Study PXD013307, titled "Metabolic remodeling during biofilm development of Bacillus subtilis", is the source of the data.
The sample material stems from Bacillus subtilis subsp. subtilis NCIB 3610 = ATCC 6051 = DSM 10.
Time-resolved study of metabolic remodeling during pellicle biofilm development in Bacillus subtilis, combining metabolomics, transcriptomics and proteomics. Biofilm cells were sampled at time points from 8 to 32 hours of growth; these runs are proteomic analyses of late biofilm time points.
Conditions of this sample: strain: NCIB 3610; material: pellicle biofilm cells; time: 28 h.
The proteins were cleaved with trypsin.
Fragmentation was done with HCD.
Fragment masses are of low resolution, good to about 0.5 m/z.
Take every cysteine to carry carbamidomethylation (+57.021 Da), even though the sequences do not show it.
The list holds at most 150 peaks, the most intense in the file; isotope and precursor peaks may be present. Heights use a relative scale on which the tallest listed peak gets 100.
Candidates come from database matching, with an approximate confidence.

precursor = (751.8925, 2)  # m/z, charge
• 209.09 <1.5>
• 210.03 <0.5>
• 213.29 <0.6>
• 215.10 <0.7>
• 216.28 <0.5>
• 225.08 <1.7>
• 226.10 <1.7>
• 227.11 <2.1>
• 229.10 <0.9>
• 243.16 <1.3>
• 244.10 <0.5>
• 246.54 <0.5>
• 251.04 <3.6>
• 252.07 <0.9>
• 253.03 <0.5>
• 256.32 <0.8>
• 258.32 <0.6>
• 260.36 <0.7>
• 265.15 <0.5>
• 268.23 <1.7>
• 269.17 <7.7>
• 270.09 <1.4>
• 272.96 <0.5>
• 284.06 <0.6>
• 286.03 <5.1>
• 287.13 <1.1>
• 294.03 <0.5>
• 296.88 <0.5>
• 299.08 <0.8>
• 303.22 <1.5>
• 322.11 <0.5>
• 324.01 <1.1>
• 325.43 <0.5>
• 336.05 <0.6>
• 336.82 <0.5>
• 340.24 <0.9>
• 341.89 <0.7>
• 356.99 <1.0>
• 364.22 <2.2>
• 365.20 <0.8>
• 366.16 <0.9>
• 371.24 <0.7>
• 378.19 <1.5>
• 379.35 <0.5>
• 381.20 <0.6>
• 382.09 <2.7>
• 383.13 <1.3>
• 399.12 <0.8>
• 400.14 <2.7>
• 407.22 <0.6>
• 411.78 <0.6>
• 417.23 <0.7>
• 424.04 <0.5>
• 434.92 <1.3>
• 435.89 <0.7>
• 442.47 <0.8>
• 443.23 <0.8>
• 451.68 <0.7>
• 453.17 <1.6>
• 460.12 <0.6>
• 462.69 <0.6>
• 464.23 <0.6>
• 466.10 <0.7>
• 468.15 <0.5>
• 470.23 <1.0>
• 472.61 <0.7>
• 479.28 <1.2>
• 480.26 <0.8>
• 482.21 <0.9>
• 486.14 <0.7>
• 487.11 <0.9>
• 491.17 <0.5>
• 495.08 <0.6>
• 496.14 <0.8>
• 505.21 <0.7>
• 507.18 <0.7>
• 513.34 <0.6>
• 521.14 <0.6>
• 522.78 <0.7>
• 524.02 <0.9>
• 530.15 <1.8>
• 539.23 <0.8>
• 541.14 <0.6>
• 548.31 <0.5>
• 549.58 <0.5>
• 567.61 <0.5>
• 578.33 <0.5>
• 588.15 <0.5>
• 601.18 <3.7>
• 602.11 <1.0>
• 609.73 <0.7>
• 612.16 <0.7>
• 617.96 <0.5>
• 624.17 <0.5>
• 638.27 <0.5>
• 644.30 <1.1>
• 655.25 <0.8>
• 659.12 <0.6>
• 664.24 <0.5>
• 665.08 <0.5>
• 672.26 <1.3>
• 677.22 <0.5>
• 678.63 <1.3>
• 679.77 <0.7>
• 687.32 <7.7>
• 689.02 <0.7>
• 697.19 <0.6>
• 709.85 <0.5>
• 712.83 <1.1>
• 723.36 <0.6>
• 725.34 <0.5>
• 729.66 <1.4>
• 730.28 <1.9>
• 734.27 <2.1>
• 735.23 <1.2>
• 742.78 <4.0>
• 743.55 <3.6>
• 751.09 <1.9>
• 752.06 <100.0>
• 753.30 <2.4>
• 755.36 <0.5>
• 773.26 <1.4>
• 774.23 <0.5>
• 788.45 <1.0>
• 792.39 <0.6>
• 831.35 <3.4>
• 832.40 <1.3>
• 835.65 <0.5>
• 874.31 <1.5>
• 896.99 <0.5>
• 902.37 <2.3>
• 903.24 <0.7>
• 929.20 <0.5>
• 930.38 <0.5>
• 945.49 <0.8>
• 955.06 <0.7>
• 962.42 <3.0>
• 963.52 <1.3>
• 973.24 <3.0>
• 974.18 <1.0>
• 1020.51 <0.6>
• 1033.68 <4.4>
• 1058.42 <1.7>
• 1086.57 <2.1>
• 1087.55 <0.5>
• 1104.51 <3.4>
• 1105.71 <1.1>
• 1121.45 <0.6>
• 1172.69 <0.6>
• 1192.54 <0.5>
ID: ERLAAMTEALNQR
Match probability: 0.99
Modified residues: none
Precursor error: +2.2 ppm
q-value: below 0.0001
Taxon: Bacillus subtilis
Marked peaks: 687.32 y12²⁺ | 286.03 b2 | 742.78 precursor-H2O²⁺ | 601.18 y5 | 1104.51 y10 | 831.35 y7 | 962.42 y8 | 400.14 y3-NH3 | 382.09 b3-NH3 | 902.37 b8 | 1086.57 b10 | 730.28 y6 | 530.15 y4 | 453.17 b4-NH3 | 303.22 y2 | 773.26 b7 | 832.40 y7 M+1 | 963.52 y8 M+1 | 672.26 b6 | 602.11 y5 M+1 | 470.23 b4 | 399.12 b3 | 655.25 b6-NH3 | 417.23 y3 | 371.24 a3 | 903.24 b8 M+1 | 381.20 b3-H2O | 541.14 b5 | 774.23 b7 M+1 | 755.36 b7-H2O | 1087.55 b10 M+1